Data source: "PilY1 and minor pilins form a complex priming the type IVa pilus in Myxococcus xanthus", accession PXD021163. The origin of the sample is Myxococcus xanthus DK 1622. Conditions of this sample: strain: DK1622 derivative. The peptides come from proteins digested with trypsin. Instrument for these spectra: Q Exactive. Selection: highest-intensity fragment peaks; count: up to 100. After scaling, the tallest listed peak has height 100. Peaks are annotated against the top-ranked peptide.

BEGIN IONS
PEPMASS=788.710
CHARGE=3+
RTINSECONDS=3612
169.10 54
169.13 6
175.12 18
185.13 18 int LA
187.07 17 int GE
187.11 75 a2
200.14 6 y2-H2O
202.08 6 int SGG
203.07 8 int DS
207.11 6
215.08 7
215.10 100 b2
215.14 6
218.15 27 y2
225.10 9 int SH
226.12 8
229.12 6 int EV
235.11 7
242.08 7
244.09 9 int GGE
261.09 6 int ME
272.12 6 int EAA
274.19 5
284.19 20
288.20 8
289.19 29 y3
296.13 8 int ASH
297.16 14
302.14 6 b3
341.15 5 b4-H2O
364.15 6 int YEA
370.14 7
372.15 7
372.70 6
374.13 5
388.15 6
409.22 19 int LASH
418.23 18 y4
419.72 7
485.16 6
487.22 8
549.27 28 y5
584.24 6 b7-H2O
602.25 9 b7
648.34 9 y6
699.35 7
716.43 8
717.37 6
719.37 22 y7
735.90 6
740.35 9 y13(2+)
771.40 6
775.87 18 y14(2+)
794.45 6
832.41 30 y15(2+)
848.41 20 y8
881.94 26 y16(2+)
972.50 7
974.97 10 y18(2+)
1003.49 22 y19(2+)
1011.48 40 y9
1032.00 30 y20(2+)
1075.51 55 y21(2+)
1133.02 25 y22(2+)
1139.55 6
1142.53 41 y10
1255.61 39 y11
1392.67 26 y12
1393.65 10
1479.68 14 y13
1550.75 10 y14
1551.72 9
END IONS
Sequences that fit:
* VDSGGGEVLASHLMYEAVMEAAK [0.99]
Modifications: none
Share of listed intensity explained: 75%
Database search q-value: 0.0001
Measured neutral mass: 2363.108 Da
Order not shown by the fragments: G6-E7, A22-K23